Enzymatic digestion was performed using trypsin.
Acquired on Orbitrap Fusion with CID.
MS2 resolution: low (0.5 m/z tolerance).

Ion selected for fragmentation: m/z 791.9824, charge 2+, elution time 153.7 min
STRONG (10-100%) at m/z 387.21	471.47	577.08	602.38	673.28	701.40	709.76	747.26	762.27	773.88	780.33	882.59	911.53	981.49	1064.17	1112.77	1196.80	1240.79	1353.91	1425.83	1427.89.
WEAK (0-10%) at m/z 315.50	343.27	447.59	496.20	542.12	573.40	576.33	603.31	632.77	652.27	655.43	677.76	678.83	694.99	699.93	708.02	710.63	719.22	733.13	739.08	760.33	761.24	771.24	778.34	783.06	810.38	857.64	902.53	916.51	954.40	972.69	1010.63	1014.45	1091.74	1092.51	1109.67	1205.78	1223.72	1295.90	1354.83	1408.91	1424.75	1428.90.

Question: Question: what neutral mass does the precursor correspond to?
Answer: Subtract 1.00728 from the m/z and multiply the result by 2: 1581.950 Da.

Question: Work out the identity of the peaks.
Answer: 343.27 b1; 387.21 y3; 471.47 b2; 573.40 y5; 602.38 b3; 603.31 b3 13C; 655.43 y6-NH3; 673.28 a4; 701.40 b4; 780.33 b5-H2O; 783.06 parent-H2O(2+); 882.59 y8; 911.53 b6; 981.49 y9; 1010.63 b7; 1112.77 y10; 1196.80 b9; 1223.72 y11-NH3; 1240.79 y11; 1295.90 b10; 1408.91 b11

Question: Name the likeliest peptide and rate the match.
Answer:
1) (tmt)-LQMVPLVADVLR (0.99)

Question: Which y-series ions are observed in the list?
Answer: y3, y5, y8, y9, y10 and y11.